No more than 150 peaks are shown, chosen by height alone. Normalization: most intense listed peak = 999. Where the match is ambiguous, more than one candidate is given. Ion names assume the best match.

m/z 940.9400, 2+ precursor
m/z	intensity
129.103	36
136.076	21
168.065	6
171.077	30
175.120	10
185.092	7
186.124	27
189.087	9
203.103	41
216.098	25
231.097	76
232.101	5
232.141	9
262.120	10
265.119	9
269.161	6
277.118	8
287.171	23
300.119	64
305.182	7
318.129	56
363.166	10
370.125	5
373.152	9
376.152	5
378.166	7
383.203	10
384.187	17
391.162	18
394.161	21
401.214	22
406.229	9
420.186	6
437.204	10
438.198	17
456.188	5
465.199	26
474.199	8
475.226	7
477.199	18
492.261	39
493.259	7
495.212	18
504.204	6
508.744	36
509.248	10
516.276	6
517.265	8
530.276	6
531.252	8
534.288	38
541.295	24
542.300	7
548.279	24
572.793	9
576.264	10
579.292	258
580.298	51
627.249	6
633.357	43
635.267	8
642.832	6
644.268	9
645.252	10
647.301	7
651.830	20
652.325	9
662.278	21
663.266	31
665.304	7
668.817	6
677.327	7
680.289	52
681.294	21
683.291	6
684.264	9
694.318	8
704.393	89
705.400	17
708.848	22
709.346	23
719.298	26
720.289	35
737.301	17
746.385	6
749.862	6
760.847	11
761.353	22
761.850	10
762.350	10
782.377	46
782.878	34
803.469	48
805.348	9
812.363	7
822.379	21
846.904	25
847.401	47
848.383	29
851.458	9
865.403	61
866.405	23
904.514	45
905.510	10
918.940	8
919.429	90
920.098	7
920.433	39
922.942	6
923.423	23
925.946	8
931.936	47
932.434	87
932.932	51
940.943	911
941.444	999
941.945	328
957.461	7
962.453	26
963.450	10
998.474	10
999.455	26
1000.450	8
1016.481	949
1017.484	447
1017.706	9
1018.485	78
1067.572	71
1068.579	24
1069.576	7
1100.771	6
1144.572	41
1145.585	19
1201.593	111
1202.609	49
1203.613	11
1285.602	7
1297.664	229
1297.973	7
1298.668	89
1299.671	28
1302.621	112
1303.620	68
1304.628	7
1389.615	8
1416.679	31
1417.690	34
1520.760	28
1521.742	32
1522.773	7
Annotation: 136.076 Y immonium, 171.077 b(2)-H2O, 175.120 y(1), 185.092 internal SP, 186.124 internal GK, 189.087 b(2), 203.103 internal TE-CO, 216.098 internal NT, 231.097 internal TE, 232.101 internal TE M+1, 232.141 y(2), 262.120 internal FN, 269.161 internal TGK-H2O, 277.118 internal EF, 287.171 internal TGK, 300.119 b(3)-H2O, 318.129 b(3), 363.166 internal FNT, 373.152 internal EFN-H2O, 378.166 internal TEF, 391.162 internal EFN, 401.214 internal NTGK, 420.186 internal FNTG, 437.204 a(4), 438.198 internal PPQD, 465.199 b(4), 475.226 y(4)-NH3, 492.261 y(4), 508.744 y(9)^2, 509.248 y(9)^2 M+1, 572.793 y(10)^2, 579.292 y(5), 580.298 y(5) M+1, 642.832 y(12)-H2O^2, 651.830 y(12)^2, 662.278 b(6)-H2O, 663.266 b(6)-NH3, 680.289 b(6), 681.294 b(6) M+1, 694.318 y(6), 708.848 y(13)^2, 709.346 y(13)^2 M+1, 719.298 b(7)-H2O, 720.289 b(7)-NH3, 737.301 b(7), 782.377 y(14)^2, 782.878 y(14)^2 M+1, 805.348 y(7)-NH3, 822.379 y(7), 846.904 y(15)^2, 847.401 b(8)-H2O, 848.383 b(8)-NH3, 865.403 b(8), 866.405 b(8) M+1, 919.429 y(8), 920.433 y(8) M+1, 931.936 parent-H2O^2, 932.434 parent-NH3^2, 932.932 parent-NH3^2 M+1, 940.943 parent^2, 941.444 parent^2 M+1, 941.945 parent^2 M+2, 962.453 b(9), 963.450 b(9) M+1, 998.474 y(9)-H2O, 999.455 y(9)-NH3, 1000.450 y(9)-NH3 M+1, 1016.481 y(9), 1017.484 y(9) M+1, 1018.485 y(9) M+2, 1144.572 y(10), 1145.585 y(10) M+1, 1201.593 y(11), 1285.602 y(12)-NH3, 1302.621 b(12), 1303.620 b(12) M+1, 1304.628 b(12) M+2, 1389.615 b(13), 1416.679 y(13), 1417.690 y(13) M+1
Candidate: STEFNTGKPPQDSPYGR
Match confidence: 99%
Could also be: nothing close
Modifications: none | Calculated monoisotopic mass: 1879.8701 Da | Error: -2.4 ppm | Share of listed intensity explained: 81% | Source protein: Phytanoyl-CoA hydroxylase-interacting protein-like (PHYHIPL, Q96FC7) | Measured neutral mass: 1879.865 Da | Order taken from the database: S1-T2, P14-Y15

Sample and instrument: The biological material was derived from Homo sapiens. Precursors were fragmented using HCD.